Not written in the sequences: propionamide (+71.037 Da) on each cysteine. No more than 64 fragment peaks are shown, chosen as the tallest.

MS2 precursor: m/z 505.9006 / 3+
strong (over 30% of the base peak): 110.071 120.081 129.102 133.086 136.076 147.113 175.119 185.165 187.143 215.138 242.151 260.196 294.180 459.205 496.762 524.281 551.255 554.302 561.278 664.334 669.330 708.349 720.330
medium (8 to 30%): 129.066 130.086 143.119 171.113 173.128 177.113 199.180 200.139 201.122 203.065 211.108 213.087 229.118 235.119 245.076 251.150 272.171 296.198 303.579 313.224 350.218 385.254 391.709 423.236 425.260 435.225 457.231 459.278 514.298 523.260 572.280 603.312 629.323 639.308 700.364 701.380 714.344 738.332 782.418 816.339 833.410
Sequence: TLEDLQDEYDFK
Confidence: confident
Lower-ranked matches: none
Mods: none; Theoretical neutral mass: 1514.6777 Da; Mass error: +1.5 ppm; Matched intensity: 28%; Bonds covered: 6 of 11; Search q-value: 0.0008; Precursor neutral mass: 1514.680 Da; Order not fixed by the main ion series: T1-L2, E3-D4, L5-Q6, D7-E8, Y9-D10
Annotation:
* 147.113 = y1 +K
* 294.180 = y2 +F
* 572.280 = y4 +YD
* 816.339 = y6 +DE
* 215.138 = b2 +TL
* 459.205 = b4 +ED
* 700.364 = b6 +LQ
* 129.102 = y1-H2O
* 130.086 = y1-NH3
* 187.143 = a2
* 120.081 = imm. F
* 136.076 = imm. Y

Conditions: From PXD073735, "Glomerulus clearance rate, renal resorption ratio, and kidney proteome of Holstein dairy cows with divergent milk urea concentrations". Material from Bos taurus was analysed. Kidney cortex and medulla powder was lysed, separated by SDS-PAGE, and each lane cut into 10 slices for in-gel trypsin digestion. Peptides were run on EASY-nLC 1200 C18 nanoLC with a Q Exactive HF Orbitrap; slice data merged per animal. Conditions of this sample: strain: German Holstein; material: kidney cortex and medulla; medium: total mixed ration, 15% crude protein. Protein cleavage by trypsin. For these measurements the instrument was Q Exactive HF.